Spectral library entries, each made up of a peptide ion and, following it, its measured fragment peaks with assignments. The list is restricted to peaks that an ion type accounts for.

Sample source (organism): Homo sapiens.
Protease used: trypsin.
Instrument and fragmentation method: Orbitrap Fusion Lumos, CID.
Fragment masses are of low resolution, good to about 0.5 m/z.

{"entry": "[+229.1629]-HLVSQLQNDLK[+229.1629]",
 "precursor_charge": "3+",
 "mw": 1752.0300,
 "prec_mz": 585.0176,
 "mass_to_charge": [376.3,377.3,389.0,398.1,454.6,480.4,489.4,518.6,579.4,604.4,633.3,689.9,718.4,794.5,846.5],
 "height": [62.8,17.1,25.4,33.8,52.2,22.3,35.8,100.0,15.7,23.2,69.2,63.3,45.7,13.7,14.0],
 "ion": ["y1","y1 13C","b5-18^2","b5^2","b6^2","y6^2 or b2","y2","b7^2","b3","y3","b9^2","b10^2","y4","b5","y5"]}
Estimated confidence: near certain